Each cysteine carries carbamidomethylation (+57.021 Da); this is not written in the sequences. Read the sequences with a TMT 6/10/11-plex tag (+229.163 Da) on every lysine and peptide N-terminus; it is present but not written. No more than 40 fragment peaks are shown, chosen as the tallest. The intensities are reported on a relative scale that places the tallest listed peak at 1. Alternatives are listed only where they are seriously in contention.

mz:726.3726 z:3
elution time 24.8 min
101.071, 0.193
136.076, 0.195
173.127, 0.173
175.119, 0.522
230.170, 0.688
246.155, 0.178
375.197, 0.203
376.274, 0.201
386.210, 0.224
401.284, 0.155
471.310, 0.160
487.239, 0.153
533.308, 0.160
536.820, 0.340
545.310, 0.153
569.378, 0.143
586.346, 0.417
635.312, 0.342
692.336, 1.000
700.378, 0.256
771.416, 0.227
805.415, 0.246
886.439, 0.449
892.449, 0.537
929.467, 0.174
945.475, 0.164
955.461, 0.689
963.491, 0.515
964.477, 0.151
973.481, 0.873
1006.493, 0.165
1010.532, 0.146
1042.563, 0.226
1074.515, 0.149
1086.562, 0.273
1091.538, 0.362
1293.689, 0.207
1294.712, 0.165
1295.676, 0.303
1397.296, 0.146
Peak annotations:
175.119: y(1) +R
375.197: y(3) +AE
635.312: y(5) +PY
692.336: y(6) +G
805.415: y(7) +L
892.449: y(8) +S
963.491: y(9) +A
1091.538: y(10) +Q
471.310: b(2) +LQ
586.346: b(3) +D
700.378: b(4) +N
771.416: b(5) +A
886.439: b(6) +D
973.481: b(7) +S
1086.562: b(8) +I
945.475: y(9)-H2O
1074.515: y(10)-NH3
955.461: b(7)-H2O
101.071: immonium Q
136.076: immonium Y
230.170: tag ion
Assignment: LQDNADSIQASLGPYAER (prob. 0.99)
Mods: only the fixed ones
Chemical formula: C90[13C]4H150N25[15N]O33
Share of listed intensity explained: 70%
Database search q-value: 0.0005

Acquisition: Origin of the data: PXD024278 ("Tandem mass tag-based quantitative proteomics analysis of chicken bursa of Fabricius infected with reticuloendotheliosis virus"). The sample originates from Gallus gallus. Recorded for this sample: strain: specific-pathogen-free chicken; material: bursa of Fabricius; fraction: 8. The digesting enzyme was trypsin. Fragmentation was carried out by HCD, with Q Exactive Plus as the instrument.